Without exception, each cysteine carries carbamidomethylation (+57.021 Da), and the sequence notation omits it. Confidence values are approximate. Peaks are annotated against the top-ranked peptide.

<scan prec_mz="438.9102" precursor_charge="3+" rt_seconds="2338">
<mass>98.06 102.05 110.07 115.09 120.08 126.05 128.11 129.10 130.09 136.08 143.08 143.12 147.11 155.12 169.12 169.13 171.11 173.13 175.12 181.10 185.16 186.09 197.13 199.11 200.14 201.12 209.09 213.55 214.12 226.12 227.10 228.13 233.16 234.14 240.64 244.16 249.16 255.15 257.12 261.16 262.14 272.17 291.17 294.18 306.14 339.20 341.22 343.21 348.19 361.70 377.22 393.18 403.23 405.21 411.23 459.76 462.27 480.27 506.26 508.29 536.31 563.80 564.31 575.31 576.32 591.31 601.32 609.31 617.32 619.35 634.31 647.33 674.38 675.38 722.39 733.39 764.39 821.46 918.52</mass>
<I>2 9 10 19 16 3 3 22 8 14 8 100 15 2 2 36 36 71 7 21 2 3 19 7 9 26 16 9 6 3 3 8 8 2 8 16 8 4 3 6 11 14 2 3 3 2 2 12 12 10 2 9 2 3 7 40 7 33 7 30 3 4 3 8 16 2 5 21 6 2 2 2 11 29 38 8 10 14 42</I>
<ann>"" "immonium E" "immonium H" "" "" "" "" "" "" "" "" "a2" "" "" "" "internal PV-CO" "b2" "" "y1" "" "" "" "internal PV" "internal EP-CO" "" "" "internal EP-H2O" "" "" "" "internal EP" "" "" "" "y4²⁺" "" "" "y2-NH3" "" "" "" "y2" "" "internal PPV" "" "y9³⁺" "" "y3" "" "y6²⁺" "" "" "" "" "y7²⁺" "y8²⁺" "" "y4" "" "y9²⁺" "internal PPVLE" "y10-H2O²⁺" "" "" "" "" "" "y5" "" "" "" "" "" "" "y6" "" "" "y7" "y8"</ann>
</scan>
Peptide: AVEPPVLEHAPR (0.99)
Mods: none | Formula: C59H95N17O17 | Monoisotopic mass: 1313.7092 Da | Precursor error: -0.3 ppm | Explained intensity: 52% | Protein match: Uncharacterized protein (DPMN_167206, A0A9D4EYD0) | Location: 288-299 | Species: Dreissena polymorpha

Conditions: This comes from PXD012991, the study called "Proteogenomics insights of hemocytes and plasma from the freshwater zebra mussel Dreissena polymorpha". This one is from Dreissena polymorpha. Proteins were subjected to digestion with trypsin. Spectra from Q Exactive.